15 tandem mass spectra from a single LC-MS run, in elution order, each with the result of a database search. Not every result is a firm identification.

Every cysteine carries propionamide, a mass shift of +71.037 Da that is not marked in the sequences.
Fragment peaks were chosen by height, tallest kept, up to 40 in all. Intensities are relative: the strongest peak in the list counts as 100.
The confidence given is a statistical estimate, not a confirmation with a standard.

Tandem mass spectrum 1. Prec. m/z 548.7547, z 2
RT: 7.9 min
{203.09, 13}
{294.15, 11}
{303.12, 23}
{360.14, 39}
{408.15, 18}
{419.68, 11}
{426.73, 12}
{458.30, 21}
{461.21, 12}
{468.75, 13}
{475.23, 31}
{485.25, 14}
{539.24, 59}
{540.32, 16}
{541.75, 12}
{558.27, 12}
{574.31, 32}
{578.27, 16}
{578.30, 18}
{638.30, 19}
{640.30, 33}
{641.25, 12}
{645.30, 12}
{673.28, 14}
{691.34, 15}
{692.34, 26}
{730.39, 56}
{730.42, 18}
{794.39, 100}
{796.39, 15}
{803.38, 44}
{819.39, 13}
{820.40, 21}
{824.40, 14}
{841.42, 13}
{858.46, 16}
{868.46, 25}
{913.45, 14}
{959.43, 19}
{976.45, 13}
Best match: CQGVVCAM(ox)K (near certain, 99%)
Modifications: oxidation on M8 | Theoretical neutral mass: 1095.4875 Da | Intensity explained: 39% | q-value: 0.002 | Measured neutral mass: 1095.495 Da
Explained peaks: 794.39 is y7; 539.24 is y4; 730.39 is y7-CH4SO; 360.14 is b3; 475.23 is y4-CH4SO; 303.12 is b2; 638.30 is y5; 558.27 is b5; 294.15 is y2

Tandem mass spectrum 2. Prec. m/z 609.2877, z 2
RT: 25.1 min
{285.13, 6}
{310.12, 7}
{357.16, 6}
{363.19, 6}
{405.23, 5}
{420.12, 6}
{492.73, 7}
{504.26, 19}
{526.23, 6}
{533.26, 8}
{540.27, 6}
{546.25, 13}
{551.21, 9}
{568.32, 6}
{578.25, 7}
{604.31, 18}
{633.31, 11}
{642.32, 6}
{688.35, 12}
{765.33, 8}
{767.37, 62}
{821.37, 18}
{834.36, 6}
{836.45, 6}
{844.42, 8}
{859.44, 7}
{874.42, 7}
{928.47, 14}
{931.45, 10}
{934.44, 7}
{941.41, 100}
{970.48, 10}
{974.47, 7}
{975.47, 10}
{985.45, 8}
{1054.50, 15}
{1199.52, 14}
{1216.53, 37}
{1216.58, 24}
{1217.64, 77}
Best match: YICYAEQTR (near certain, 99%)
Modifications: only the fixed ones | Theoretical neutral mass: 1216.5547 Da | Intensity explained: 33% | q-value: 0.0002 | Measured neutral mass: 1216.561 Da
Explained peaks: 941.41 is y7; 767.37 is y6; 604.31 is y5; 1054.50 is y8; 533.26 is y4

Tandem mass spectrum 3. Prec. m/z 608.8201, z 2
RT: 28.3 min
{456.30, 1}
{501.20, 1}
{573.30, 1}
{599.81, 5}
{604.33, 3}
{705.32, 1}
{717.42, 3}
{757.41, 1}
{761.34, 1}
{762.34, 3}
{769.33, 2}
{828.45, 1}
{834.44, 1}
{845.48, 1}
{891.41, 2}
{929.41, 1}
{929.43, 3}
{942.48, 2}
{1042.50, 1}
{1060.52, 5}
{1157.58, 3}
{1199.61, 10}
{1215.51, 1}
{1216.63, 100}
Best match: RPECFGPALR (very likely, 90%)
Modifications: only the fixed ones | Theoretical neutral mass: 1215.6183 Da | Intensity explained: 76% | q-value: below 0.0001 | Measured neutral mass: 1215.626 Da
Explained peaks: 1216.63 is prec; 599.81 is prec-H2O 2+; 1060.52 is y9; 929.43 is b8; 761.34 is b6; 1042.50 is b9; 834.44 is y7; 456.30 is y4

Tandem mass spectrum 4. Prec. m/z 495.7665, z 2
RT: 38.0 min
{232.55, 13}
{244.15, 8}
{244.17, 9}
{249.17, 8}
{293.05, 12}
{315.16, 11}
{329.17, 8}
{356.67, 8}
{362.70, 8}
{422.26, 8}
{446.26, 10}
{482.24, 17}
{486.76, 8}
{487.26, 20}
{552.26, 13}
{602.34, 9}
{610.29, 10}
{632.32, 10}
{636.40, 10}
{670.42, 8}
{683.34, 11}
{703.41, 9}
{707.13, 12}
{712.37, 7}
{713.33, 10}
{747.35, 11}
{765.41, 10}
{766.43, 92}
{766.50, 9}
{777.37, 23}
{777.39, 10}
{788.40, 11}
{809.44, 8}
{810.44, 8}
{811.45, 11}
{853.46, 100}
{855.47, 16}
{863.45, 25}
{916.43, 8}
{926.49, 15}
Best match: HSMLTVFR (very likely, 90%)
Modifications: none | Theoretical neutral mass: 989.5117 Da | Intensity explained: 35% | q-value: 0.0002 | Measured neutral mass: 989.518 Da
Explained peaks: 853.46 is y7; 766.43 is y6; 552.26 is b5-H2O; 486.76 is prec-H2O 2+

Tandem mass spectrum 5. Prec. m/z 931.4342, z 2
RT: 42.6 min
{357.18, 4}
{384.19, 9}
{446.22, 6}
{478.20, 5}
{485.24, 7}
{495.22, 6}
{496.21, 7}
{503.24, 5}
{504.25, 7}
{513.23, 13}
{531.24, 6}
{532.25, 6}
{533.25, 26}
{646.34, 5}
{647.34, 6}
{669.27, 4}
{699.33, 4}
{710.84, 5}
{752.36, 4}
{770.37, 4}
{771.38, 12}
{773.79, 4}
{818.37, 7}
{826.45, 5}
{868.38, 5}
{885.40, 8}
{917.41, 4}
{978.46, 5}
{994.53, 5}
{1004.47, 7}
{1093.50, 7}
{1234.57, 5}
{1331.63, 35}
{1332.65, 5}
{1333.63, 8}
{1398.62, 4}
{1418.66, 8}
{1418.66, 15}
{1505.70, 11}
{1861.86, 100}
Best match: AGVESSPAADTTELSPCR (near certain, 99%)
Modifications: only the fixed ones | Theoretical neutral mass: 1860.8524 Da | Intensity explained: 63% | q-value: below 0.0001 | Measured neutral mass: 1860.854 Da
Explained peaks: 1861.86 is prec; 1331.63 is y12; 533.25 is y4; 513.23 is b6-H2O; 1505.70 is y14; 1418.66 is y13; 885.40 is b10; 446.22 is y3; 531.24 is b6; 503.24 is a6; 1234.57 is y11; 646.34 is y5; 752.36 is b9-H2O; 357.18 is b4; 699.33 is b8; 770.37 is b9; 1398.62 is b15-H2O

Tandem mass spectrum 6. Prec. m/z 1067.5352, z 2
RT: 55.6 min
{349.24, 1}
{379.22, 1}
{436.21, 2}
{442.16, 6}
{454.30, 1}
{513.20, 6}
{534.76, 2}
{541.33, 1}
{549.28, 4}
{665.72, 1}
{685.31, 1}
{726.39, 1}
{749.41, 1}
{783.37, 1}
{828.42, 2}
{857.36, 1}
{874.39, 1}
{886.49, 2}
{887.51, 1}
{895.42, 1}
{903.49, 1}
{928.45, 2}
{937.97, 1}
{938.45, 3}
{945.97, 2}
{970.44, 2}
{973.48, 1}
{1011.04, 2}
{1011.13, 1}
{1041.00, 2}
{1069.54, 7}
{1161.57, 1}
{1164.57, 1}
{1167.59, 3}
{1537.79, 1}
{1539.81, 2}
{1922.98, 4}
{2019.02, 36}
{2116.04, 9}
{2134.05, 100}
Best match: DPPTWSVLAGHSHTVSDSIK (very likely, 90%)
Modifications: none | Theoretical neutral mass: 2133.0491 Da | Intensity explained: 67% | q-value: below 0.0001 | Measured neutral mass: 2133.056 Da
Explained peaks: 2134.05 is prec; 2019.02 is y19; 549.28 is y5; 1167.59 is y11; 783.37 is b7; 973.48 is y9; 749.41 is y7; 1161.57 is b11; 1537.79 is y15

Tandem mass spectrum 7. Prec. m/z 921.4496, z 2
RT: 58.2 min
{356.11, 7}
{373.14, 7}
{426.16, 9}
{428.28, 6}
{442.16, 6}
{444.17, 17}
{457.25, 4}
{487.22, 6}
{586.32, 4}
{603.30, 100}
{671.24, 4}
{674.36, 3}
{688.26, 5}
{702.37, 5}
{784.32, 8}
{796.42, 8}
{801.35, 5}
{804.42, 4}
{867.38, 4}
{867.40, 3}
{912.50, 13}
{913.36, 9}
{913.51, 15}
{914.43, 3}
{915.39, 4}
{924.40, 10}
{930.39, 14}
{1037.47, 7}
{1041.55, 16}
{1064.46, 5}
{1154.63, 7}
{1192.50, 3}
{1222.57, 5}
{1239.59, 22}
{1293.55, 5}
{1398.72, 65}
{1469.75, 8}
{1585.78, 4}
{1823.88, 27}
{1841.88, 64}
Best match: QEDAPM(ox)IEPLVPEETK (very likely, 90%)
Modifications: oxidation on M6 | Theoretical neutral mass: 1840.8764 Da | Intensity explained: 76% | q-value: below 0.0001 | Measured neutral mass: 1840.885 Da
Explained peaks: 603.30 is y5; 1398.72 is y12; 1841.88 is prec; 1239.59 is b11; 444.17 is b4; 1041.55 is y9; 930.39 is b8; 912.50 is y8; 426.16 is b4-H2O; 913.36 is b8-NH3; 1469.75 is y13; 784.32 is b7-NH3; 1154.63 is y10; 373.14 is b3; 356.11 is b3-NH3; 487.22 is int(PM(ox)IE); 801.35 is b7; 688.26 is b6; 702.37 is y6; 1222.57 is b11-NH3; 671.24 is b6-NH3

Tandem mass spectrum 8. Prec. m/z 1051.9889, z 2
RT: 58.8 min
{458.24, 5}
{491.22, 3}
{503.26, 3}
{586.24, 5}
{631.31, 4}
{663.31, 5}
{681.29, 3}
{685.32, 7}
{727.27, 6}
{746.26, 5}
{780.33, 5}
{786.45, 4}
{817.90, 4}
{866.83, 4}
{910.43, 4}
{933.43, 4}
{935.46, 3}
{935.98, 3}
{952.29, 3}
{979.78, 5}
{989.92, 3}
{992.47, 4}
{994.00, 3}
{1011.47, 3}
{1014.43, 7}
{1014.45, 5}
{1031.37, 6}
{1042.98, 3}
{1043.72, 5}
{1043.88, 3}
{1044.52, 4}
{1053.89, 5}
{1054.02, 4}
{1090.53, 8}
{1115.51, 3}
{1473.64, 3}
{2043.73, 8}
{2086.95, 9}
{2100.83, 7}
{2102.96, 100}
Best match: QNLFQTGSNVSFSCGGETR (toss-up, 60%)
Measured neutral mass: 2101.963 Da
Explained peaks: 2102.96 is prec; 1014.43 is y9; 780.33 is y7; 1042.98 is prec-H2O 2+; 503.26 is b4

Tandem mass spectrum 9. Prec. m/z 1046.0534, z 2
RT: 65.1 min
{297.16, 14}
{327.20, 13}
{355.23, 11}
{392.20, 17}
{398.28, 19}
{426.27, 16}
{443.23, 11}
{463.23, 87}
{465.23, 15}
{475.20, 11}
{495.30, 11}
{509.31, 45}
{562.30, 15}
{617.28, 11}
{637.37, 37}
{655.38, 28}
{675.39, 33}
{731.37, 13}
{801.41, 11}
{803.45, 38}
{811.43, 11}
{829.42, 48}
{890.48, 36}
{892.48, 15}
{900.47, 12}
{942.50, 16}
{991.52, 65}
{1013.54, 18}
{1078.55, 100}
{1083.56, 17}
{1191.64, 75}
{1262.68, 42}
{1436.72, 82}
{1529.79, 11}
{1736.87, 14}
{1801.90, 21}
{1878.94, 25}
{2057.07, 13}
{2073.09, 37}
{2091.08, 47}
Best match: VIAAATQCALSTSQLVACAK (near certain, 99%)
Modifications: only the fixed ones | Theoretical neutral mass: 2090.0864 Da | Intensity explained: 77% | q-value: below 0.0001 | Measured neutral mass: 2090.092 Da
Explained peaks: 1078.55 is y10; 463.23 is y4; 1436.72 is y13; 1191.64 is y11; 991.52 is y9; 829.42 is b8; 509.31 is b6-H2O; 1262.68 is y12; 803.45 is y7; 637.37 is b7-H2O; 890.48 is y8; 675.39 is y6; 655.38 is b7; 1878.94 is y18; 1013.54 is b10; 1083.56 is b11-NH3; 392.20 is y3; 426.27 is b5; 562.30 is y5; 1736.87 is y16; 327.20 is int(IAAA); 900.47 is b9; 1529.79 is b15; 355.23 is b4; 475.20 is int(ATQC)

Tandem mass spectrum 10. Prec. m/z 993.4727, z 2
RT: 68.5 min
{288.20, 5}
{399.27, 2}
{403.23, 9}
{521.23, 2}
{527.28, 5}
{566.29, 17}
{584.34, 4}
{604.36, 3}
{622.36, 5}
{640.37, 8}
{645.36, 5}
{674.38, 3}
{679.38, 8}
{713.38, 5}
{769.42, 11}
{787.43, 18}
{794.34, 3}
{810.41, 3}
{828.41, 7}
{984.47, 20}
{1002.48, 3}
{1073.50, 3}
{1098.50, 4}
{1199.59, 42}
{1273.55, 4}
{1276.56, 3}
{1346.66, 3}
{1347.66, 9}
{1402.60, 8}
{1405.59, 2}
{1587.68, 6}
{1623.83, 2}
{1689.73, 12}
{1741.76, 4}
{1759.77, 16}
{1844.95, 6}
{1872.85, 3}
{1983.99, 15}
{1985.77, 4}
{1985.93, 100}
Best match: LLATGQEDSSCMLYDIR (near certain, 99%)
Modifications: only the fixed ones | Theoretical neutral mass: 1984.9234 Da | Intensity explained: 58% | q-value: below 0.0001 | Measured neutral mass: 1984.931 Da
Explained peaks: 1985.93 is prec; 984.47 is y7; 566.29 is y4; 1759.77 is y15; 403.23 is y3; 679.38 is y5; 1402.60 is y11; 828.41 is b8; 1587.68 is y13; 713.38 is b7; 288.20 is y2; 584.34 is b6; 1741.76 is y15-H2O; 1273.55 is y10; 1872.85 is y16; 810.41 is y6; 1002.48 is b10; 794.34 is y13 2+; 399.27 is b4
Further peaks fit a co-eluting peptide: AAPSVTLFPPSSEELQANK (2+, m/z 993.52): 527.28 is b6; 640.37 is b7; 1199.59 is y11; 1346.66 is y12

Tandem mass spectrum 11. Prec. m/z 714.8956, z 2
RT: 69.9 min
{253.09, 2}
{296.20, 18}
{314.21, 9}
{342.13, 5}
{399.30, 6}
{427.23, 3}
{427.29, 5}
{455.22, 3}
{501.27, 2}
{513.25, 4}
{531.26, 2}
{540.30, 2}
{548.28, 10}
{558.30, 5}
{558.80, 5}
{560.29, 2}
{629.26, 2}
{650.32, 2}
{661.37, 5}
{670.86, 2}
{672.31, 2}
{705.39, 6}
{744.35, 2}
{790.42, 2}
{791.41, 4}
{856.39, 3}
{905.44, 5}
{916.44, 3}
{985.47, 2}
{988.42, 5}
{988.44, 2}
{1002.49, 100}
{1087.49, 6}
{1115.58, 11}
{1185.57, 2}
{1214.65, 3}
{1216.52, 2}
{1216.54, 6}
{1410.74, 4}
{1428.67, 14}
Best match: LTVLPDEICNLK (near certain, 99%)
Modifications: only the fixed ones | Theoretical neutral mass: 1427.7694 Da | Intensity explained: 71% | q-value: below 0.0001 | Measured neutral mass: 1427.777 Da
Explained peaks: 1002.49 is y8; 296.20 is b3-H2O; 1115.58 is y9; 548.28 is y4; 314.21 is b3; 399.30 is a4; 427.29 is b4; 905.44 is y7; 342.13 is int(PDE); 558.80 is y9 2+ M+1; 558.30 is y9 2+; 661.37 is y5; 1214.65 is y10; 455.22 is int(LPDE); 985.47 is y8-NH3; 629.26 is int(PDEIC); 531.26 is y4-NH3; 790.42 is y6

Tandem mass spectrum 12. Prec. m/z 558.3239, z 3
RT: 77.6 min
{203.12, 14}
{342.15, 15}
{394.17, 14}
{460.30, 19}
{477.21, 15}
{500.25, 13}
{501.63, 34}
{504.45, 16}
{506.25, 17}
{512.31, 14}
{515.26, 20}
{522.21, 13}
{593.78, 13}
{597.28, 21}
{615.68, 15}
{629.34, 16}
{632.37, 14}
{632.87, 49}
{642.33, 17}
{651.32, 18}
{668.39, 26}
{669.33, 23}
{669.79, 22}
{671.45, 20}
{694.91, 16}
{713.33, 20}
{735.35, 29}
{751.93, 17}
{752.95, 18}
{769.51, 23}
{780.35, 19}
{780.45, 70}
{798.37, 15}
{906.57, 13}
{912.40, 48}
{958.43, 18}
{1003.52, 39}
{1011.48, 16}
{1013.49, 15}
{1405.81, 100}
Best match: LGPAAEIDHVIPLISK (very likely, 90%)
Modifications: none | Theoretical neutral mass: 1671.9560 Da | Intensity explained: 31% | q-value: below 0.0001 | Measured neutral mass: 1671.950 Da
Explained peaks: 1405.81 is y13; 780.45 is y15 2+; 1003.52 is b10; 769.51 is y7; 751.93 is y14 2+; 694.91 is y13-NH3 2+; 632.37 is y11 2+; 906.57 is y8

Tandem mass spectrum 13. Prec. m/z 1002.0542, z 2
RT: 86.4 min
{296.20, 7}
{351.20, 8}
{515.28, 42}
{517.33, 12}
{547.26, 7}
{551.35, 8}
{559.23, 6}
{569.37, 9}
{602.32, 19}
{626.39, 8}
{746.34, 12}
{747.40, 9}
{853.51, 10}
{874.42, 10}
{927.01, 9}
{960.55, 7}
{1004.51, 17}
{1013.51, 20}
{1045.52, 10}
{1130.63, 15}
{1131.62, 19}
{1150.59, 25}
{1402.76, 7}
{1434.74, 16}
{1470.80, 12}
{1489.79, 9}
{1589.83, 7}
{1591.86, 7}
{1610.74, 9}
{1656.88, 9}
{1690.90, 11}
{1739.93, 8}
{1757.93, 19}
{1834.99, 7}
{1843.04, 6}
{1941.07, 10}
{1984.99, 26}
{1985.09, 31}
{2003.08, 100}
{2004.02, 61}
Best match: ITVVGVGQVGM(ox)ACAISILGK (toss-up, 60%)
Measured neutral mass: 2002.094 Da
Explained peaks: 1150.59 is y11; 1434.74 is y14; 517.33 is y5; 853.51 is b9; 569.37 is b6; 551.35 is b6-H2O; 626.39 is b7; 296.20 is b3-H2O

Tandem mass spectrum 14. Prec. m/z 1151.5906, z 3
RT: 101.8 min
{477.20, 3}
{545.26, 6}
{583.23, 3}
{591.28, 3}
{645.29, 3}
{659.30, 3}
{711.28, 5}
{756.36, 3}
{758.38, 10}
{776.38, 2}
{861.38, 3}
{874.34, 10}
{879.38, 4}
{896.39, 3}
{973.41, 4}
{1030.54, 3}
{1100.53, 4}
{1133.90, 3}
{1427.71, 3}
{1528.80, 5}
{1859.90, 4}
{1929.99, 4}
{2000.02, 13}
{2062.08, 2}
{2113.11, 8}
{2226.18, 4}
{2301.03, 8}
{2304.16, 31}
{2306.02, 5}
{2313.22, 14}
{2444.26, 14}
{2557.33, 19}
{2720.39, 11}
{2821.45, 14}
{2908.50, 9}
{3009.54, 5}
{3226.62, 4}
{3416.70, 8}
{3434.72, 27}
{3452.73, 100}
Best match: LDTNTSTYLMSLLANDTLNIVASDHRPFTTK (very likely, 90%)
Modifications: none | Theoretical neutral mass: 3451.7293 Da | Intensity explained: 58% | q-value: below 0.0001 | Measured neutral mass: 3451.750 Da
Explained peaks: 3452.73 is prec; 2557.33 is y23; 2444.26 is y22; 2313.22 is y21; 2821.45 is y25; 2000.02 is y18; 2720.39 is y24; 2908.50 is y26; 2113.11 is y19; 545.26 is b5; 3009.54 is y27; 879.38 is b8-NH3; 2226.18 is y20; 896.39 is b8

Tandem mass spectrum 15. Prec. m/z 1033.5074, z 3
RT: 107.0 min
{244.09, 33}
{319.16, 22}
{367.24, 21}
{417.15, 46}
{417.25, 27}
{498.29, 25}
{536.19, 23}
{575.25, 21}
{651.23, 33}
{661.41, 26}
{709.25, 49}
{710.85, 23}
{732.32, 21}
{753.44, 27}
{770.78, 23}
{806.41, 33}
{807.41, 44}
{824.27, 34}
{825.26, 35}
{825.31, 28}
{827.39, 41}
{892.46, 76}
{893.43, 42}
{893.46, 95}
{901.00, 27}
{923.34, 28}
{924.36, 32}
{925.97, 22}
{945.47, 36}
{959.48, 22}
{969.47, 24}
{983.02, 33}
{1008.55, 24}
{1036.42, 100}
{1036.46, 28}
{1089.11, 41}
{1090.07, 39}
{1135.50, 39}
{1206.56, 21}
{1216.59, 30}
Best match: (ac)-MNEEYDVIVLGTGLTECILSGIMSVNGK (very likely, 90%)
Modifications: acetylation on the N-terminus | Theoretical neutral mass: 3097.5022 Da | Intensity explained: 32% | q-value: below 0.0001 | Measured neutral mass: 3097.500 Da
Explained peaks: 1036.42 is b8; 892.46 is y9; 709.25 is b5; 417.15 is b3; 1135.50 is b9; 824.27 is b6; 923.34 is b7; 417.25 is y4; 536.19 is int(NEEY); 925.97 is y18 2+

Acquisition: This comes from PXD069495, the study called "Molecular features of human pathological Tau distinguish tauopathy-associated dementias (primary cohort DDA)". Derived from Homo sapiens. Recorded for this sample: material: cerebral cortex; clinical group: chronic traumatic encephalopathy; extract: sarkosyl-insoluble fraction. The digesting enzyme was trypsin. Instrument: timsTOF Pro.